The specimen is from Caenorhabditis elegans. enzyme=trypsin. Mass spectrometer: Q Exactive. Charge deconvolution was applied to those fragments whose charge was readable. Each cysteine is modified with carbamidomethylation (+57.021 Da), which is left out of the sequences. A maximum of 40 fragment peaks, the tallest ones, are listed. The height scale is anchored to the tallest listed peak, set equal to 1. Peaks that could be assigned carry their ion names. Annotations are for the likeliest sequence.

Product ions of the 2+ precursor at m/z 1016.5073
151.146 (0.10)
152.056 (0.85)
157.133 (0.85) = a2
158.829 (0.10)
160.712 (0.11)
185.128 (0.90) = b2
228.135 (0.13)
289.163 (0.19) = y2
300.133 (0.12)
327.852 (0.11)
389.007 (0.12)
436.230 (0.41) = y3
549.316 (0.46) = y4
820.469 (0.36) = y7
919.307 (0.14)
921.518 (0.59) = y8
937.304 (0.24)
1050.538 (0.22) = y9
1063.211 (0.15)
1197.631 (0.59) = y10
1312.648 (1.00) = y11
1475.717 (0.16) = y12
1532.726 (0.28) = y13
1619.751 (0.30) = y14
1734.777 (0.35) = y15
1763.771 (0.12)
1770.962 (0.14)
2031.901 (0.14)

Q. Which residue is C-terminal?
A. Arginine, symbol R.

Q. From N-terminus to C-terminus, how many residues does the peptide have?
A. It has 18 residues.

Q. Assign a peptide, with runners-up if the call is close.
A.
* AILDSGYDFETGTILFNR, very high, 99%

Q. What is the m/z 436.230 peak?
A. The m/z 436.230 peak is y3, meaning the last 3 residues (FNR), charge 1+.

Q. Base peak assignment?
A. m/z 1312.648 is assigned as y11, that is, the last 11 residues (DFETGTILFNR), charge 1+.

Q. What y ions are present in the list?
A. y2, y3, y4, y7, y8, y9, y10, y11, y12, y13, y14 and y15.